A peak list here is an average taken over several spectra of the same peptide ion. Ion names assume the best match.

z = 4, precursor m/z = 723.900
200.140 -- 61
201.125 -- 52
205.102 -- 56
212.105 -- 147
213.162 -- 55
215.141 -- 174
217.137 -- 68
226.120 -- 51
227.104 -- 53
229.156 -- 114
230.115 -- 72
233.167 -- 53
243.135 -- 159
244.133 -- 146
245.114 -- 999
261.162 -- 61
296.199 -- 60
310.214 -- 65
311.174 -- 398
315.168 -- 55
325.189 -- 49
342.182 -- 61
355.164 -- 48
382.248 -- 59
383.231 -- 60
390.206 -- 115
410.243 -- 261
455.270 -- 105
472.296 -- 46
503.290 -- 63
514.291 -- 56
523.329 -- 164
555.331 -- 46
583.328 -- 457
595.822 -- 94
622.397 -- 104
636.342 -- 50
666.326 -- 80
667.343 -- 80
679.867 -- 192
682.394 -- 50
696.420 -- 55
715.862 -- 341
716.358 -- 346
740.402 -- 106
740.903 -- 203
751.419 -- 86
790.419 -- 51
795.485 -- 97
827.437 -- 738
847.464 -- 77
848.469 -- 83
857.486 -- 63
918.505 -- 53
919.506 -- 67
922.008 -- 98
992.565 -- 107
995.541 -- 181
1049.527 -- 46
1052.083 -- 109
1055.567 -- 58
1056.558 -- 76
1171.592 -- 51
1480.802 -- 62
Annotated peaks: 215.141 -> a(2), 243.135 -> b(2), 390.206 -> b(3), 503.290 -> b(4), 740.402 -> y(13)++, 847.464 -> y(7), 848.469 -> y(7) 13C, 918.505 -> y(8), 1052.083 -> b(19)++, 1055.567 -> y(9), 1056.558 -> y(9) 13C
Rank 1: IEFLIQQLTVN[+0.9840]LPIVDHAGALHFFR
ID confidence: 90%
Intensity explained: 13% | Protein: Cell division protein ZapD (zapD, P36680) | Organism: Escherichia coli | Residues the ladder does not order: I1-E2, I5-L12, P13-D16, A20-R25

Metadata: Species: Escherichia coli. The technique used to fragment the peptides was HCD.